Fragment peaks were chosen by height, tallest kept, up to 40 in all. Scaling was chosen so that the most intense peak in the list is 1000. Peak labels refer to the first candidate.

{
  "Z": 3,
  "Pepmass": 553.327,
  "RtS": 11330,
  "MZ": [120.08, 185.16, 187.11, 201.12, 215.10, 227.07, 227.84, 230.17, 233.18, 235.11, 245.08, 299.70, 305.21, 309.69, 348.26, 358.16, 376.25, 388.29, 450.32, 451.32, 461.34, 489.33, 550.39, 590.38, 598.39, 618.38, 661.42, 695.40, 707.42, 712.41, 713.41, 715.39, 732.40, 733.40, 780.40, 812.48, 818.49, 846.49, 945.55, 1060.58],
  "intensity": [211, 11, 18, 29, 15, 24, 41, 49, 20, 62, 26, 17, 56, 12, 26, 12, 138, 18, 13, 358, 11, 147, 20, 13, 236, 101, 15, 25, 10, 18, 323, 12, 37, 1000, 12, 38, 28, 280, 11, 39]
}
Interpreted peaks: {"120.08": "F immonium", "187.11": "int(VD-CO)", "215.10": "int(VD)", "227.07": "int(ED-H2O)", "245.08": "int(ED)", "299.70": "y2²⁺", "305.21": "whole tag", "348.26": "a1", "358.16": "int(LED)", "376.25": "b1", "451.32": "y1", "461.34": "a2", "489.33": "b2", "590.38": "a3", "598.39": "y2", "618.38": "b3", "695.40": "y3-H2O", "713.41": "y3", "715.39": "b4-H2O", "733.40": "b4", "812.48": "y4", "818.49": "a5", "846.49": "b5", "945.55": "b6", "1060.58": "b7"}
Peptide call: [+304.2071]-ALEDLVDFK[+304.2071] [99%]
Modified residues: a TMTpro tag on the N-terminus and a TMTpro tag on K9 | Calculated mass: 1656.9584 Da | Bonds covered: 8 of 8 | From protein: Proliferation marker protein Ki-67 (MKI67, P46013)

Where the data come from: The biological source of the sample is Homo sapiens. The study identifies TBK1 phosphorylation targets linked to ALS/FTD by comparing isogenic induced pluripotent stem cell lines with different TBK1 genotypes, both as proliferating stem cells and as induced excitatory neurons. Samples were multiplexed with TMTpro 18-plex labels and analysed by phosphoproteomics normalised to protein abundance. Recorded for this sample: method: TMTpro 18-plex, Orbitrap HCD MS2. The digest was prepared with trypsin. Peptides were fragmented with HCD.